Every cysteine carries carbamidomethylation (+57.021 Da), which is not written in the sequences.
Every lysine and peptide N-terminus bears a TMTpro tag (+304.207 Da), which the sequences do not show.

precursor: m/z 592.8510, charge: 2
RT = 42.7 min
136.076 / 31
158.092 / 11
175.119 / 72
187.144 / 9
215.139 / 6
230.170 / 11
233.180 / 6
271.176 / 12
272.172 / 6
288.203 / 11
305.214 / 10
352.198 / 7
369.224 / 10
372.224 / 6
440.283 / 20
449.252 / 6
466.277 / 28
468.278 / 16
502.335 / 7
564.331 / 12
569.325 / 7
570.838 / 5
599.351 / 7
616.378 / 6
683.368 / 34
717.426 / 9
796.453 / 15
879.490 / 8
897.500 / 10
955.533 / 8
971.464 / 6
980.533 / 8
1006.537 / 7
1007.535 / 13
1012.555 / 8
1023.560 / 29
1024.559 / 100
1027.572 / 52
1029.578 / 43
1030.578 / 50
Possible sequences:
- YTNLTLR - secure, 99%
Mods: only the fixed ones
Molecular formula: C47[13C]7H90N12[15N]2O15
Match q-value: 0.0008
Precursor neutral mass: 1183.687 Da
Order not fixed by the main ion series: none
Annotation: y1 +R (175.12), y2 +L (288.20), y4 +LT (502.34), y5 +N (616.38), y6 +T (717.43), b1 +Y (468.28), b2 +T (569.33), b3 +N (683.37), b4 +L (796.45), b5 +T (897.50), y1-NH3 (158.09), y2-NH3 (271.18), y3-NH3 (372.22), y5-NH3 (599.35), b5-H2O (879.49), a1 (440.28), Y immonium (136.08), cleaved tag (305.21)

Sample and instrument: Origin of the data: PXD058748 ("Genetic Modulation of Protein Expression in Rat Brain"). Organism of origin: Rattus norvegicus. Recorded for this sample: material: whole brain. The protein sample was treated with trypsin for digestion. MS2 spectra: HCD, acquired on Orbitrap Fusion.